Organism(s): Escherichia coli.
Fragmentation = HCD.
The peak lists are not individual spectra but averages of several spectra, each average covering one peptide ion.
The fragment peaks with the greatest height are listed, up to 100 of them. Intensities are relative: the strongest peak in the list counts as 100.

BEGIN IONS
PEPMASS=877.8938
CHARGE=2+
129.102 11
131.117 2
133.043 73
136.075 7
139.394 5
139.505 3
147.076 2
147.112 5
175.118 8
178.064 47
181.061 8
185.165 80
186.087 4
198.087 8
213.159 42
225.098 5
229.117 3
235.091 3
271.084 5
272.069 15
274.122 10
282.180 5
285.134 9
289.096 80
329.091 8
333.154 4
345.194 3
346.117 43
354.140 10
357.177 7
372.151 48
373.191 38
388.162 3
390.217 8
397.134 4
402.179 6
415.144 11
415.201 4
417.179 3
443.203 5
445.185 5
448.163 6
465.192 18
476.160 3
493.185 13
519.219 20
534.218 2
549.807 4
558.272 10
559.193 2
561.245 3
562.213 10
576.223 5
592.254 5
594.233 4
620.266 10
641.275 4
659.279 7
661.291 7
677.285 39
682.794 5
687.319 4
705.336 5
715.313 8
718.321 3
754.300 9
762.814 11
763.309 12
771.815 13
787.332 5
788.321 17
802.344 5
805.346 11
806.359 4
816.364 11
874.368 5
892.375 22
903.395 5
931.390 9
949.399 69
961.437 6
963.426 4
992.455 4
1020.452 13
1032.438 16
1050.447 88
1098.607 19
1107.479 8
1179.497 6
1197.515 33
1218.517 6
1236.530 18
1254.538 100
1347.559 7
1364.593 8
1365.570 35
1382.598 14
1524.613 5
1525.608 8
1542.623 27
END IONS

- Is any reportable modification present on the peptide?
  Yes, this peptide has carbamidomethylation on C3.

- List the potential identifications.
    VIC(+57.02)QGFTGSQGTFHSE [almost certain]

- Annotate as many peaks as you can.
  235.091	y2
372.151	y3
519.219	y4
620.266	y5
677.285	y6
805.346	y7
892.375	y8
949.399	y9
1050.447	y10
1197.515	y11
1254.538	y12
1382.598	y13
1542.623	y14
771.815	y14²⁺
213.159	b2
373.191	b3
558.272	b5
705.336	b6
354.140	y3-H2O
659.279	y6-H2O
787.332	y7-H2O
788.321	y7-NH3
874.368	y8-H2O
931.390	y9-H2O
1032.438	y10-H2O
1179.497	y11-H2O
1364.593	y13-H2O
1365.570	y13-NH3
682.794	y13-H2O²⁺
1524.613	y14-H2O
1525.608	y14-NH3
762.814	y14-H2O²⁺
763.309	y14-NH3²⁺
185.165	a2
345.194	a3
186.087	internal-QG
225.098	internal-HS
274.122	internal-IC(+57.02)
285.134	internal-FH
289.096	internal-C(+57.02)Q
333.154	internal-QGF
346.117	internal-C(+57.02)QG
402.179	internal-IC(+57.02)Q
443.203	internal-GTFH
493.185	internal-C(+57.02)QGF
133.043	imm C(cam)
806.359	y7+i

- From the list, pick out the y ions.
  y2, y3, y4, y5, y6, y7, y8, y9, y10, y11, y12, y13 and y14.

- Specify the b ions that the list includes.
  b2, b3, b5 and b6.